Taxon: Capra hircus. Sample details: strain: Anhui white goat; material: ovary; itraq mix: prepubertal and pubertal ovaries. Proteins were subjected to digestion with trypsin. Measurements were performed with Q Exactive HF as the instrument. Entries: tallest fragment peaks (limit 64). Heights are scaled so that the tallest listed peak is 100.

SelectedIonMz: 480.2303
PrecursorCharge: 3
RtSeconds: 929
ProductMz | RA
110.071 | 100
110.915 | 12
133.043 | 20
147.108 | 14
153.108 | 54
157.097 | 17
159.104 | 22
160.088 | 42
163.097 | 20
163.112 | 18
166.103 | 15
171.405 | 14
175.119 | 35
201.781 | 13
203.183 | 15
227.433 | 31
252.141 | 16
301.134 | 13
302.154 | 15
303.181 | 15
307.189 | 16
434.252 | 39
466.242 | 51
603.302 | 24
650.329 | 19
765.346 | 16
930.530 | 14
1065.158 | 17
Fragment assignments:
| m/z | ion |
|---|---|
| 175.119 | y1 |
| 303.181 | y2 |
| 466.242 | y3 |
| 603.302 | y4 |
| 302.154 | y4++ |
| 434.252 | b1 |
| 765.346 | b4 |
| 110.071 | H immonium |
| 133.043 | C(cam) immonium |
Best hit: (+304.21)-EC(+57.02)GNAHYQR
Est. probability: 0.99
Also possible: nothing close
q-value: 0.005
Measured neutral mass: 1437.669 Da
Order taken from the database: C2-N4